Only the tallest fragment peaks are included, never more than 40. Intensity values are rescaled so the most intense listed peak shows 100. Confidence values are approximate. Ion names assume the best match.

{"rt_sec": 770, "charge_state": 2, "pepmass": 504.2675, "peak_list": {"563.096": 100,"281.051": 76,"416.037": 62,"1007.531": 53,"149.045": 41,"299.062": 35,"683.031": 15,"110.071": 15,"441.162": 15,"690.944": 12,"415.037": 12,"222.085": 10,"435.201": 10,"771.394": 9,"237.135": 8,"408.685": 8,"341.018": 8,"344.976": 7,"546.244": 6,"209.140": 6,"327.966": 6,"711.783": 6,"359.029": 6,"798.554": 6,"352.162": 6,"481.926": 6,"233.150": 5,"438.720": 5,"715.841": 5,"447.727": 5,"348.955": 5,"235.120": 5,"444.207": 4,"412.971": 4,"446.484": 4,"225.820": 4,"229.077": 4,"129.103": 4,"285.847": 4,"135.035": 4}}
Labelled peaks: prec 1007.531; imm. H 110.071; y7 771.394; b2 237.135; b5 546.244; a2 209.140; b3 352.162; y2 233.150; b8++ 438.720
Possible peptides: {"HVDHGKTTL": "90%"}
Modified residues: none | Molecular formula: C43H70N14O14 | Calculated monoisotopic mass: 1006.5196 Da | Precursor mass error: +0.8 ppm | Matched intensity: 19% | Bond coverage: 5 of 8 | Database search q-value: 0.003 | Observed mass: 1006.520 Da | Order not shown by the fragments: H1-V2, H4-G5, K6-T7

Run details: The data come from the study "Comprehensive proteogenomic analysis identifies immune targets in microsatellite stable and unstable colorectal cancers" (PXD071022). Sample: Homo sapiens. Conditions of this sample: material: primary tumor tissue (rectum); clinical group: rectum adenocarcinoma; extract: HLA class I peptides (W6/32 immunoprecipitation). These peptides were analyzed without prior protease digestion. Analysis was carried out on Orbitrap Ascend.